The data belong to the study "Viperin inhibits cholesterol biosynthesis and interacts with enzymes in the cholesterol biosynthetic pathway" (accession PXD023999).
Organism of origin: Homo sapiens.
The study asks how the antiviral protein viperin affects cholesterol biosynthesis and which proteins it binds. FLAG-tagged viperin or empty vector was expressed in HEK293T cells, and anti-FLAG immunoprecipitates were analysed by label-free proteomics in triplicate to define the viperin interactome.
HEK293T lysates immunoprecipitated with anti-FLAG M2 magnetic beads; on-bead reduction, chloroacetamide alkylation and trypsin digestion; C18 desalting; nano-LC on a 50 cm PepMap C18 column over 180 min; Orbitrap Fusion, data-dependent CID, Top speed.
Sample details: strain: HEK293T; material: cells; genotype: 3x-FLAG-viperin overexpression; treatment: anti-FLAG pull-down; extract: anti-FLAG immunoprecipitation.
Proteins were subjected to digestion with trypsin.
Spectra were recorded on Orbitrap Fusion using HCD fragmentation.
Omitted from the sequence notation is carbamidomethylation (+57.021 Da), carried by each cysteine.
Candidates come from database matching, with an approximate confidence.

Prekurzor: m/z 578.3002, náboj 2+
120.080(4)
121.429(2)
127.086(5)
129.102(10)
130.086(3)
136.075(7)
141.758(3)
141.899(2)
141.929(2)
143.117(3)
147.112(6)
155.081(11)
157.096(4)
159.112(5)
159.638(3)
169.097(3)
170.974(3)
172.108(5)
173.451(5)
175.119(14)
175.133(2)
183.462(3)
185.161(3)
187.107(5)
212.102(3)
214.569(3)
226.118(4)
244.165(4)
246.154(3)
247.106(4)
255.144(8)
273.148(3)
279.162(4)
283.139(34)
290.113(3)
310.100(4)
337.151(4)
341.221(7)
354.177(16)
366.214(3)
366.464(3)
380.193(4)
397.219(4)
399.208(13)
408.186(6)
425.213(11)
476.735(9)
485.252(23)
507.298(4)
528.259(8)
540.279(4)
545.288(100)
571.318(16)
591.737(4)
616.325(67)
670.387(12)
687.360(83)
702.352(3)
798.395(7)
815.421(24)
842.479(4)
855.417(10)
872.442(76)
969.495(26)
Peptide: VSPGQAAPAMAR [very high]
PTMs: none
Monoisotopic mass: 1154.5866 Da
Mass error: -0.7 ppm
Share of listed intensity explained: 74%
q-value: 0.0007
Protein match: Tonsoku-like protein (TONSL, Q96HA7)
Location: 718-729
Observed mass: 1154.586 Da
Order not shown by the fragments: V1-S2, P8-M10
Explained peaks:
120.080(4) = unknown
121.429(2) = unknown
127.086(5) = PG-CO internal
129.102(10) = unknown
130.086(3) = unknown
136.075(7) = unknown
141.758(3) = unknown
141.899(2) = unknown
141.929(2) = unknown
143.117(3) = unknown
147.112(6) = unknown
155.081(11) = PG internal
157.096(4) = unknown
159.112(5) = a2
159.638(3) = unknown
169.097(3) = b2-H2O
170.974(3) = unknown
172.108(5) = unknown
173.451(5) = unknown
175.119(14) = y1
175.133(2) = unknown
183.462(3) = unknown
185.161(3) = unknown
187.107(5) = b2
212.102(3) = unknown
214.569(3) = unknown
226.118(4) = unknown
244.165(4) = unknown
246.154(3) = y2
247.106(4) = unknown
255.144(8) = unknown
273.148(3) = unknown
279.162(4) = unknown
283.139(34) = PGQ internal
290.113(3) = unknown
310.100(4) = unknown
337.151(4) = unknown
341.221(7) = unknown
354.177(16) = PGQA internal
366.214(3) = unknown
366.464(3) = unknown
380.193(4) = unknown
397.219(4) = unknown
399.208(13) = unknown
408.186(6) = unknown
425.213(11) = PGQAA internal
476.735(9) = y10-NH3++
485.252(23) = y10++
507.298(4) = unknown
528.259(8) = y5-NH3
540.279(4) = b6
545.288(100) = y5
571.318(16) = unknown
591.737(4) = unknown
616.325(67) = y6
670.387(12) = unknown
687.360(83) = y7
702.352(3) = unknown
798.395(7) = y8-NH3
815.421(24) = y8
842.479(4) = unknown
855.417(10) = y9-NH3
872.442(76) = y9
969.495(26) = y10